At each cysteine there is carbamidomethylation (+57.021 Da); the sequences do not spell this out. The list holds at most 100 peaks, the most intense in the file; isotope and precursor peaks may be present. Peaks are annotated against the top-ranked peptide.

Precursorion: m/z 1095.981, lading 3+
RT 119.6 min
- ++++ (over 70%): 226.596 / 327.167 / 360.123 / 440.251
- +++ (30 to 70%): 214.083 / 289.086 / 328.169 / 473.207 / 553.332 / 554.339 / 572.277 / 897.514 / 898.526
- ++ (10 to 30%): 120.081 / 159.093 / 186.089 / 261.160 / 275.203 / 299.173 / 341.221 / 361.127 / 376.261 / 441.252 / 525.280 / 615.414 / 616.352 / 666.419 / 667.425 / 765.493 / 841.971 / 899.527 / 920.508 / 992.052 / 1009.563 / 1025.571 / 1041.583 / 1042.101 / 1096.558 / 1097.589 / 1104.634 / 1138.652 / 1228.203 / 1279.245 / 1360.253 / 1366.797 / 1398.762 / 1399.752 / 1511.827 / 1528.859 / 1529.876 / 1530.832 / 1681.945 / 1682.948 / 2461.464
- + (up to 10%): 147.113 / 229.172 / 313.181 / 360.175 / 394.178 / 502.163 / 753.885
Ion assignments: 147.113 is y1, 261.160 is y2, 616.352 is y5, 897.514 is y8, 1025.571 is y9, 1138.652 is y10, 1528.859 is y13, 214.083 is b2, 327.167 is b3, 440.251 is b4, 553.332 is b5, 666.419 is b6, 765.493 is b7, 1511.827 is y13-NH3, 186.089 is a2, 299.173 is a3, 341.221 is int. NIL, 159.093 is imm. W, 328.169 is b3 isotope, 441.252 is b4 isotope, 554.339 is b5 isotope, 667.425 is b6 isotope
Peptide candidates:
#1 (+27.99)-GQLLLIVVTPALLWVLYNILQPALNQINK - 40%

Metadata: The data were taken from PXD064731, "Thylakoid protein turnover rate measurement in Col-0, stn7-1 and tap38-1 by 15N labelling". The sample was prepared from Arabidopsis thaliana. Experimental condition: strain: Col-0; genotype: wild type; treatment: 15N metabolic labelling. Enzyme: trypsin. MS2 spectra: HCD, acquired on Orbitrap Exploris 240.